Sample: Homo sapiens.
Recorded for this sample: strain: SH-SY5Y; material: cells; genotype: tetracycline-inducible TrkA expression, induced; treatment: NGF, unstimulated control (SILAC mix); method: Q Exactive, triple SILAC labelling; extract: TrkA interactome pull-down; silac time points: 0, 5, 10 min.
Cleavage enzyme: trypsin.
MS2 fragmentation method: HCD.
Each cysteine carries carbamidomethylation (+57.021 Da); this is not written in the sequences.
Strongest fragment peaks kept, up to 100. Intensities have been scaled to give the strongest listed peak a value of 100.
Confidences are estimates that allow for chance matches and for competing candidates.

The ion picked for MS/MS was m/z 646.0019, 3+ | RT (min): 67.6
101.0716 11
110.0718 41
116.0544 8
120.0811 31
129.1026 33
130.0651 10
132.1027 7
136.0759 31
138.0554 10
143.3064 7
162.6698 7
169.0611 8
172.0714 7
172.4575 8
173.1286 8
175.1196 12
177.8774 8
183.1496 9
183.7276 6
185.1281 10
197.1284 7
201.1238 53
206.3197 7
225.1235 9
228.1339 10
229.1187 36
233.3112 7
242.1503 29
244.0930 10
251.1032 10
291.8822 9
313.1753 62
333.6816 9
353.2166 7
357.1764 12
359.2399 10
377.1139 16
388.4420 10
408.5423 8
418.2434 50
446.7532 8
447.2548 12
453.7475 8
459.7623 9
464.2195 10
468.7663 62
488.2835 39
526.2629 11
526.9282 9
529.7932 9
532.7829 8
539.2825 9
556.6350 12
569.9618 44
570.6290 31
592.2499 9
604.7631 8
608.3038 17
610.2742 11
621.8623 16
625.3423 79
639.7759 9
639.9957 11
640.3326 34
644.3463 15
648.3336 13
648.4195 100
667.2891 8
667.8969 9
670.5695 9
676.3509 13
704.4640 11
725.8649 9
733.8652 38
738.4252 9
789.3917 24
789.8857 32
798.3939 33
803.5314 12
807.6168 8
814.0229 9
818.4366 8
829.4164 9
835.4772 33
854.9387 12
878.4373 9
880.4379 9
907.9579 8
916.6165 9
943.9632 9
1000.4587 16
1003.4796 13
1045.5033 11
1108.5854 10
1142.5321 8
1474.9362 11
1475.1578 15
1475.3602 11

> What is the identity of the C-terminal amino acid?
It is arginine (R).

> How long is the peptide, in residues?
The peptide has 17 residues.

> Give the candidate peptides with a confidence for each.
LDIQDKDGDTPLHEALR (99%)

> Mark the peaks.
175.1196 y1+ +R | 359.2399 y3+ +AL | 488.2835 y4+ +E | 625.3423 y5+ +H | 313.1753 y5++ | 738.4252 y6+ +L | 835.4772 y7+ +P | 418.2434 y7++ | 468.7663 y8++ +T | 1108.5854 y10+ +GD | 676.3509 y12++ +KD | 733.8652 y13++ +D | 569.9618 y15+++ +IQ | 608.3038 y16+++ +D | 229.1187 b2+ +LD | 1000.4587 b9+ | 459.7623 y8-H2O++ | 201.1238 a2+ | 639.9957 precursor-H2O+++ | 357.1764 int. DIQ | 101.0716 imm(Q) | 110.0718 imm(H)